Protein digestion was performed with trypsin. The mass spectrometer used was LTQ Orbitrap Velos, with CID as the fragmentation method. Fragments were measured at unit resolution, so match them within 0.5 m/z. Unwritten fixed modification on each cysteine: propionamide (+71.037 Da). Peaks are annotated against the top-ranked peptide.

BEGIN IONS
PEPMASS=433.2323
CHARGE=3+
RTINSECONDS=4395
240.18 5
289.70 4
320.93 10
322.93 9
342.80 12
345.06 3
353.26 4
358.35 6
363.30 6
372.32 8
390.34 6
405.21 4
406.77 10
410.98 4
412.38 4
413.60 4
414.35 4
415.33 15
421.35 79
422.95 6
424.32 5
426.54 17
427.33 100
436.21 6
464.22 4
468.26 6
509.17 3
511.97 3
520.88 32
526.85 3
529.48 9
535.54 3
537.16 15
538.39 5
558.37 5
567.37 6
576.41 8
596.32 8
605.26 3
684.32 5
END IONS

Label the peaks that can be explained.
436.21 (y(4)), 537.16 (y(5)), 684.32 (y(6)), 342.80 (y(6)(2+)), 406.77 (y(7)(2+)), 464.22 (y(8)(2+)), 520.88 (y(9)(2+)), 468.26 (b(4)-H2O), 427.33 (precursor-H2O(3+))

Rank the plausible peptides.
EKLDKFTSAMK, confident, 99%

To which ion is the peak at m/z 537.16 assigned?
The annotation at m/z 537.16 is y(5), which stands for the last 5 residues (TSAMK), charge 1+.

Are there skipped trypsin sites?
missed=2; after K2 and K5.

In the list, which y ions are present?
y4, y5, y6, y7, y8 and y9.